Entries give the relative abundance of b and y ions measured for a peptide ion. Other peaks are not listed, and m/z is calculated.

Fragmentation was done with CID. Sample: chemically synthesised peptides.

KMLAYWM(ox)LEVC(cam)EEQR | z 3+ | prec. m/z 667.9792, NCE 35
260.14 3 b2
281.14 1 y4++
303.18 10 y2
304.17 1 b5++
361.15 17 y5++
373.23 5 b3
397.21 1 b6++
410.68 18 y6++
432.22 14 y3
444.26 19 b4
470.72 19 b7++
475.21 5 y7++
527.27 9 b8++
531.75 11 y8++
561.26 34 y4
591.79 45 b9++
605.27 14 y9++
607.33 33 b5
641.32 67 b10++
698.31 36 y10++
721.29 100 y5
721.34 100 b11++
779.84 10 y11++
785.86 16 b12++
793.41 14 b6
815.36 10 y12++
820.36 60 y6
850.38 20 b13++
871.90 10 y13++
914.41 21 b14++
937.42 6 y14++
940.44 12 b7
949.40 19 y7
1053.53 8 b8
1062.49 11 y8
1182.57 13 b9
1209.52 1 y9
1281.64 7 b10

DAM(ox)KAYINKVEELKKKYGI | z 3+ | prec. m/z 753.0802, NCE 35
267.12 1 b5++
334.11 6 b3
352.19 5 y3
368.74 1 y6++
405.20 1 b7++
425.28 4 y7++
462.20 6 b4
462.22 6 b8++
480.28 12 y4
489.80 5 y8++
526.27 1 b9++
533.24 5 b5
554.32 5 y9++
575.80 3 b10++
603.86 9 y10++
608.38 22 y5
640.32 9 b11++
667.91 7 y11++
696.30 16 b6
724.93 12 y12++
736.47 26 y6
761.38 2 b13++
781.47 15 y13++
809.39 6 b7
825.43 10 b14++
849.56 11 y7
863.00 73 y14++
889.48 24 b15++
898.52 100 y15++
923.43 4 b8
953.53 23 b16++
962.57 26 y16++
978.60 11 y8
1035.06 3 b17++
1036.08 10 y17++
1051.52 3 b9
1063.57 4 b18++
1071.60 1 y18++
1107.64 14 y9
1150.59 1 b10
1206.71 3 y10
1279.64 2 b11
1334.80 1 y11
1408.68 1 b12
1448.85 1 y12
1521.76 1 b13
1561.93 1 y13
1649.86 1 b14

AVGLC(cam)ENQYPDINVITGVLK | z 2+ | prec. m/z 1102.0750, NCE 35
341.22 1 b4
359.27 1 y3
416.29 2 y4
501.25 1 b5
517.33 7 y5
536.32 1 y10++
630.29 9 b6
630.42 9 y6
666.38 1 y12++
729.49 3 y7
730.41 1 y13++
744.33 2 b7
787.43 2 y14++
843.53 15 y8
872.39 7 b8
931.97 4 y16++
956.61 5 y9
1035.46 26 b9
1066.56 1 y19++
1071.64 3 y10
1132.51 1 b10
1168.69 100 y11
1247.54 2 b11
1331.76 35 y12
1360.62 5 b12
1459.82 6 y13
1474.66 2 b13
1573.73 11 b14
1573.86 11 y14
1686.82 3 b15
1702.90 4 y15
1787.86 1 b16
1844.88 1 b17
1862.93 2 y16
1943.95 1 b18
1976.02 1 y17

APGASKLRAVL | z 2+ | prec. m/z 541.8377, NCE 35
169.10 3 b2
226.12 11 b3
231.17 1 y2
286.20 1 y5++
297.16 10 b4
302.21 1 y3
313.19 1 b7++
350.25 1 y6++
384.19 4 b5
391.24 7 b8++
393.76 3 y7++
426.76 13 b9++
457.79 22 y9++
458.31 26 y4
476.29 84 b10++
506.32 100 y10++
512.28 6 b6
571.39 23 y5
625.37 3 b7
699.49 13 y6
781.47 2 b8
786.52 28 y7
852.51 2 b9
857.56 12 y8
914.58 22 y9
951.57 1 b10
1011.63 1 y10

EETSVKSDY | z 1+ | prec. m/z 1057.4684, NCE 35
297.11 1 y2
360.14 2 b3
384.14 3 y3
447.17 2 b4
512.24 65 y4
546.24 18 b5
611.30 16 y5
674.34 5 b6
698.34 10 y6
761.37 44 b7
799.38 33 y7
876.39 100 b8
928.43 9 y8

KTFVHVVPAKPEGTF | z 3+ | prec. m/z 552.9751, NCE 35
166.09 1 y1
230.15 1 b2
267.13 1 y2
307.18 11 b5++
324.16 1 y3
356.71 32 b6++
375.20 1 y7++
377.22 1 b3
406.24 67 b7++
423.72 72 y8++
453.20 1 y4
454.77 1 b8++
473.26 9 y9++
476.29 2 b4
490.29 1 b9++
522.79 1 y10++
550.25 1 y5
591.32 2 y11++
602.86 1 b11++
613.35 16 b5
640.85 1 y12++
667.39 2 b12++
678.35 3 y6
712.41 18 b6
714.39 4 y13++
746.42 9 b14++
749.38 3 y7
764.91 29 y14++
811.48 29 b7
846.44 100 y8
908.54 1 b8
945.50 7 y9
979.57 1 b9
1044.57 1 y10
1107.67 1 b10

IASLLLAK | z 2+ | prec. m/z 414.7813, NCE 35
147.11 1 y1
185.13 28 b2
218.15 2 y2
272.16 2 b3
322.72 1 y6++
331.23 2 y3
358.24 1 y7++
385.24 1 b4
444.32 5 y4
498.33 2 b5
557.40 4 y5
611.41 1 b6
644.43 100 y6
682.45 1 b7
715.47 18 y7

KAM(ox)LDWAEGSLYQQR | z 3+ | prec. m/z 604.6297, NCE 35
175.12 1 y1
200.14 1 b2
288.15 1 b5++
297.65 4 y4++
303.18 11 y2
347.17 2 b3
354.20 5 y5++
381.19 1 b6++
397.71 2 y6++
416.70 3 b7++
426.22 8 y7++
431.24 28 y3
460.26 2 b4
490.74 5 y8++
509.74 8 b9++
526.26 2 y9++
553.25 12 b10++
575.29 4 b5
594.30 100 y4
619.30 1 y10++
676.82 1 y11++
691.33 23 b12++
707.38 11 y5
733.36 1 y12++
761.37 5 b6
794.42 6 y6
806.87 1 y13++
819.39 13 b14++
832.40 13 b7
851.44 7 y7
961.44 11 b8
980.48 2 y8
1018.47 3 b9
1051.52 1 y9
1105.50 5 b10
1218.58 3 b11
1381.65 1 b12

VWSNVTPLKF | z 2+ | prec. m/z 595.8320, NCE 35
286.15 36 b2
294.18 18 y2
352.72 1 y6++
373.19 5 b3
407.27 2 y3
453.26 1 y8++
487.23 5 b4
504.32 73 y4
513.29 7 b9++
546.30 15 y9++
586.30 92 b5
605.37 38 y5
687.35 26 b6
704.43 6 y6
784.40 1 b7
818.48 10 y7
897.48 19 b8
905.51 100 y8
1025.58 16 b9
1091.59 3 y9

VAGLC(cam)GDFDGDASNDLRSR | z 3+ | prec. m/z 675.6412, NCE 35
228.13 4 b3
262.15 1 y2
266.17 1 y4++
323.69 1 y5++
341.22 4 b4
418.25 1 y3
424.22 1 y7++
459.74 4 y8++
501.25 3 b5
517.25 1 y9++
531.34 2 y4
545.77 7 y10++
558.27 1 b6
603.28 5 y11++
646.36 5 y5
734.33 5 y13++
760.41 1 y6
762.84 50 y14++
820.37 1 b8
842.85 100 y15++
847.44 1 y7
882.39 2 b17++
899.39 9 y16++
918.48 2 y8
925.90 1 b18++
927.91 63 y17++
935.39 1 b9
963.42 7 y18++
992.41 1 b10
1033.50 1 y9
1090.52 1 y10
1107.44 1 b11
1178.48 1 b12
1205.55 1 y11
1265.51 1 b13
1352.62 1 y12
1494.58 1 b15

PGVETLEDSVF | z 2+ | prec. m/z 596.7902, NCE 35
254.15 1 b3
265.15 2 y2
352.19 2 y3
383.19 7 b4
467.21 14 y4
484.24 4 b5
597.32 1 b6
709.34 3 y6
726.37 22 b7
810.39 5 y7
841.39 6 b8
928.43 8 b9
939.43 1 y8
1027.49 100 b10
1095.52 1 y10

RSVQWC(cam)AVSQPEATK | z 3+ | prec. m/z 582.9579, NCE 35
236.14 1 b4++
244.14 3 b2
248.16 6 y2
273.15 2 y5++
319.20 4 y3
329.18 4 b5++
343.21 2 b3
380.70 12 y7++
409.19 15 b6++
430.23 20 y8++
444.71 30 b7++
448.24 2 y4
465.75 5 y9++
471.27 13 b4
494.25 100 b8++
537.76 31 b9++
545.29 79 y5
601.79 33 b10++
638.80 4 y11++
657.35 8 b5
673.35 21 y6
702.83 10 y12++
714.84 3 b12++
750.36 31 b13++
752.37 1 y13++
760.38 78 y7
795.88 1 y14++
800.88 23 b14++
817.38 8 b6
859.45 20 y8
888.41 21 b7
930.49 18 y9
987.48 14 b8
1074.51 1 b9
1090.52 1 y10
1202.57 2 b10

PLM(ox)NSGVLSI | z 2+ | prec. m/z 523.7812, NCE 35
211.14 1 b2
219.13 47 y2
332.22 29 y3
358.18 6 b3
431.29 4 y4
472.22 3 b4
488.31 7 y5
559.25 6 b5
575.34 2 y6
616.28 2 b6
689.38 4 y7
715.34 49 b7
828.43 100 b8
836.42 1 y8
915.46 29 b9
949.50 1 y9

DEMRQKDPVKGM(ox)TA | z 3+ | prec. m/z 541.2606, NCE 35
191.10 1 y2
245.08 3 b2
262.13 1 y5++
338.14 1 y3
360.19 11 y7++
376.12 1 b3
394.69 9 b6++
395.16 9 y4
417.70 2 y8++
452.20 100 b7++
481.75 2 y9++
523.25 6 y5
532.22 3 b4
550.26 1 b9++
614.31 3 b10++
622.32 2 y6
623.83 1 y11++
660.28 4 b5
689.35 6 y12++
716.34 6 b12++
719.38 39 y7
753.87 1 y13++
766.86 2 b13++
788.37 6 b6
834.40 4 y8
903.40 8 b7
962.50 1 y9
1000.45 1 b8
1099.52 1 b9